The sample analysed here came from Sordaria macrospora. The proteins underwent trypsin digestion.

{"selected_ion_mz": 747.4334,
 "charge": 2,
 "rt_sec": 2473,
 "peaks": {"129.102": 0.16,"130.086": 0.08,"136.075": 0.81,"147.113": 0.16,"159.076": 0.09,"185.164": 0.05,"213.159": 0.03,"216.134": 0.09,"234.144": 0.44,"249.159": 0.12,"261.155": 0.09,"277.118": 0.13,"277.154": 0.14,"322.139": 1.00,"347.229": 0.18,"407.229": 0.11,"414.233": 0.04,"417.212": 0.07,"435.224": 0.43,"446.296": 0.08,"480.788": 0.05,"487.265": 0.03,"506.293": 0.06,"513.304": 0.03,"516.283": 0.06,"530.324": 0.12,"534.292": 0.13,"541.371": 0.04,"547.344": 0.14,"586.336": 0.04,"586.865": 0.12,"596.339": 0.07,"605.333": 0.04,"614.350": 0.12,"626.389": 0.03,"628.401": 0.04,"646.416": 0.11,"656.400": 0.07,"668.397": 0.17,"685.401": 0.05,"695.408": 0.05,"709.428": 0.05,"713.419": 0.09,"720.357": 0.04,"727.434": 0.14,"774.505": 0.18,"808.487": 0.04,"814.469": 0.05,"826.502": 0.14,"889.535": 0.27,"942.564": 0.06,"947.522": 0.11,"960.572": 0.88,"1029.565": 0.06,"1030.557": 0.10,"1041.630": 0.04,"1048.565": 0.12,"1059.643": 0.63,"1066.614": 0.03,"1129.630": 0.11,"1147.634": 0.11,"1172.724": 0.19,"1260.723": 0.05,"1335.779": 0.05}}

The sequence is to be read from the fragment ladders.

The precursor at m/z 747.4334 with charge 2+ has a neutral mass of 1492.852 Da.

y series (read from the C-terminus; start 19.018, water plus a proton):
y1 147.113: +128.095 = K
y2 234.144: +87.031 = S
y3 347.229: +113.085 = L/I
y4 446.296: +99.067 = V
y5 547.344: +101.048 = T
y6 646.416: +99.072 = V
y7 774.505: +128.089 = K
y8 889.535: +115.030 = D
y9 960.572: +71.037 = A
y10 1059.643: +99.071 = V
y11 1172.724: +113.081 = L/I
y12 1335.779: +163.055 = Y
Gap from the last y ion to MH+: 158.08 = a gap consistent with A + S, or G + T

Take a proton (1.007) as the start and read the b series from the N-terminus:
b2 159.076: +158.069 = a gap consistent with A + S, or G + T
b3 322.139: +163.063 = Y
b4 435.224: +113.085 = L/I
b5 534.292: +99.068 = V
b6 605.333: +71.041 = A
b7 720.357: +115.024 = D
b9 947.522: +227.165 = a gap consistent with K + V
b10 1048.565: +101.043 = T
b11 1147.634: +99.069 = V
b12 1260.723: +113.089 = L/I
Final b -> MH+ less water: 215.13 = a gap consistent with K + S

What the steps support is (158.069 Da)YLVADKVTVLSK; they leave the rest open. Read L as L or I.

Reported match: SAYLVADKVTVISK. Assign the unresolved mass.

158.069 Da is SA, whose residues add up to 158.069.
Calculated mass 1492.850 Da; observed 1492.852 Da.

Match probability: 99%
Peak assignments:
- b3, 322.139
- y9, 960.572
- Y immonium, 136.075
- y10, 1059.643
- y2, 234.144
- b4, 435.224
- y8, 889.535
- y11, 1172.724
- y3, 347.229
- y7, 774.505
- y12^2+, 668.397
- y1, 147.113
- y1-H2O, 129.102
- y5, 547.344
- internal-YL, 277.154
- b5, 534.292
- b10, 1048.565
- y10^2+, 530.324
- y11^2+, 586.865
- internal-YL-CO, 249.159
- b11, 1147.634
- a4, 407.229
- y6, 646.416
- b9, 947.522
- b11-H2O, 1129.630
- b10-H2O, 1030.557
- b2, 159.076
- y2-H2O, 216.134
- y4, 446.296
- y1-NH3, 130.086
- b4-H2O, 417.212
- a5, 506.293
- y9-H2O, 942.564
- b5-H2O, 516.283
- b12, 1260.723
- internal-LV-CO, 185.164
- y9^2+, 480.788
- y12, 1335.779
- y13-NH3^2+, 695.408
- y10-H2O, 1041.630
- internal-VADK, 414.233
- b6, 605.333
- y6-H2O, 628.401
- b7, 720.357
- internal-LV, 213.159